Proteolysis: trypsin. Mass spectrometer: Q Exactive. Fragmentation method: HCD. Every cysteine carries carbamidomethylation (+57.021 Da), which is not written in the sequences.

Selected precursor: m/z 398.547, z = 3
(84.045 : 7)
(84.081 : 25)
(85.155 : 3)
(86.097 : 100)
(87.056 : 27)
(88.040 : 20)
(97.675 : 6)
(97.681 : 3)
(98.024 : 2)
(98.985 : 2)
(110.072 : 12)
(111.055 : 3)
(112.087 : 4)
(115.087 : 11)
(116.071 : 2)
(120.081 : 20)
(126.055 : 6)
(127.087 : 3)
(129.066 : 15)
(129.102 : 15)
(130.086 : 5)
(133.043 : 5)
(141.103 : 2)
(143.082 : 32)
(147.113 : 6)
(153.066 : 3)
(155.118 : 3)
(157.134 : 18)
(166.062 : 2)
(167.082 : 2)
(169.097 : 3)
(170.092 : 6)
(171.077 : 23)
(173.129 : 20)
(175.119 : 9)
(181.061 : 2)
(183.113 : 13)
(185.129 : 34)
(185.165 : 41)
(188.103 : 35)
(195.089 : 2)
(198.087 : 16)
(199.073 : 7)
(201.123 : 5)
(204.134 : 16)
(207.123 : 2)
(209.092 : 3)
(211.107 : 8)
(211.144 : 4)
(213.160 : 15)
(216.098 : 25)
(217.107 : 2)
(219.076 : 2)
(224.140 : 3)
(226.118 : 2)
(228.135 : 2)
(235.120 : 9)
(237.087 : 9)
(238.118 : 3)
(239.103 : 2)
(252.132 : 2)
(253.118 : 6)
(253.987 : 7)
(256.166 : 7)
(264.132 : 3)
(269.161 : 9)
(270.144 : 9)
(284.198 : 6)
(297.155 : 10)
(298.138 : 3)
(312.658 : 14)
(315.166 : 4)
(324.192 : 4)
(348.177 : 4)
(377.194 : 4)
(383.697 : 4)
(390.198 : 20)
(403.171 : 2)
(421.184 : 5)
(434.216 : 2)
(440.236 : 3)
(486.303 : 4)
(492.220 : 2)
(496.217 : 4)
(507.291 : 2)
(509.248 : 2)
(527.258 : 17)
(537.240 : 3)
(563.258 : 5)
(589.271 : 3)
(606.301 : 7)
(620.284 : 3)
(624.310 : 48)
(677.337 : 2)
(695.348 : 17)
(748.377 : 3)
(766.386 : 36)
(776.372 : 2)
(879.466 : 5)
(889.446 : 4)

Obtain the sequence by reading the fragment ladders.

The precursor, m/z 398.547 with charge state 3+, has neutral mass 1192.619 Da.

We read the y series from the C-terminus, starting from water plus a proton (19.018):
y1 147.113: +128.095 = K
y2 204.134: +57.021 = G
y(n) 390.198: +186.064 = a gap, perhaps W, or A + D, or E + G
y(n) 527.258: +137.060 = H
y(n) 624.310: +97.052 = P
y(n) 695.348: +71.038 = A
y(n) 766.386: +71.038 = A
y(n) 879.466: +113.080 = L/I
Delta (MH+ - last y): 314.16 = a gap, perhaps K + W

b series, reading in from the N-terminus, initial value a proton (1.007):
b2 216.098: +215.091 = a gap, perhaps N + T, or Q + S
b3 315.166: +99.068 = V

Reading, N- to C-terminus: (215.091 Da)VLAAPH(186.064 Da)GK (unresolved stretches are given as masses). I and L are not distinguished.

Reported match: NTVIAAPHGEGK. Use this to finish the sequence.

215.091: NT, 215.091 by calculation
186.064: GE, 186.064 by calculation
The whole peptide comes to 1192.620 Da, against 1192.619 measured.

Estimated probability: 99%
Peaks accounted for: 147.113 [y1]; 204.134 [y2]; 390.198 [y4]; 527.258 [y5]; 264.132 [y5++]; 624.310 [y6]; 312.658 [y6++]; 695.348 [y7]; 348.177 [y7++]; 766.386 [y8]; 383.697 [y8++]; 879.466 [y9]; 440.236 [y9++]; 216.098 [b2]; 315.166 [b3]; 129.102 [y1-H2O]; 130.086 [y1-NH3]; 509.248 [y5-H2O]; 606.301 [y6-H2O]; 677.337 [y7-H2O]; 748.377 [y8-H2O]; 198.087 [b2-H2O]; 199.073 [b2-NH3]; 297.155 [b3-H2O]; 298.138 [b3-NH3]; 87.056 [a1]; 188.103 [a2]; 115.087 [int AA-CO]; 141.103 [int AP-CO]; 143.082 [int AA]; 157.134 [int IA-CO]; 169.097 [int AP]; 173.129 [int TV-CO]; 183.113 [int TV-H2O]; 185.129 [int IA]; 185.165 [int VI-CO]; 195.089 [int HG]; 201.123 [int TV]; 207.123 [int PH-CO]; 213.160 [int VI]; 235.120 [int PH]; 256.166 [int IAA]; 284.198 [int VIA]; 377.194 [int AAPH]; 421.184 [int PHGE]; 84.045 [imm(E-H2O)]; 84.081 [imm(K-NH3)]; 86.097 [imm(L/I)]; 110.072 [imm(H)]